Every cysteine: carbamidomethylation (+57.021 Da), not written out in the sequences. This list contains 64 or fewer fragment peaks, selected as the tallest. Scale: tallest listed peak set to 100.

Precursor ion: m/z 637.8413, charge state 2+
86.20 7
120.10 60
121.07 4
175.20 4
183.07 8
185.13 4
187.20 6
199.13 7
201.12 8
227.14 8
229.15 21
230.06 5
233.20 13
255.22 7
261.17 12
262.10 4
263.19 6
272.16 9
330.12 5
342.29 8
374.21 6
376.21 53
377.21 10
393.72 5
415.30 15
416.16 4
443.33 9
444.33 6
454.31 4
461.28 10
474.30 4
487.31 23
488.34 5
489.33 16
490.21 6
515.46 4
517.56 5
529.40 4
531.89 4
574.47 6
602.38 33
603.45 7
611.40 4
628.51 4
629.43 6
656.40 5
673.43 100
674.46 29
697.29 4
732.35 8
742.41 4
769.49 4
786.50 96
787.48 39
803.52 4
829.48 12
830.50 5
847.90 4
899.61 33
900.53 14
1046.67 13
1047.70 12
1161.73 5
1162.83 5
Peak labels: 673.43 y6 or b6; 786.50 y7; 120.10 imm F; 376.21 b3; 787.48 y7 iso1; 899.61 y8; 602.38 y5; 487.31 y4; 229.15 b2; 489.33 b4; 900.53 y8 iso1; 1046.67 y9; 377.21 b3 iso1; 461.28 a4; 272.16 y2; 201.12 a2; 255.22 y2-17; 603.45 y5 iso1; 574.47 a5; 490.21 b4 iso1; 393.72 y7^2+; 1161.73 y10; 488.34 y4 iso1; 175.20 y1; 769.49 y7-17
First choice: LDFLLADNTPR
Estimated confidence: 0.99
Chemical formula: C57H91N15O18
Calculated mass: 1273.6667 Da
Precursor error: +1.1 ppm
Bonds covered: 8 of 10
Protein: Adaptin c-terminal domain-containing protein (TGME49_272600, S8F1V8)
Species: Toxoplasma gondii
Neutral mass: 1273.668 Da
Stretches of unproven order: L5-A6, N8-T9

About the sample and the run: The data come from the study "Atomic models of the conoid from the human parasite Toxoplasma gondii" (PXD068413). This one is from Toxoplasma gondii. Protease used: trypsin. Note that the instrument was Orbitrap Eclipse. The fragment scans are low resolution (about ±0.5 m/z).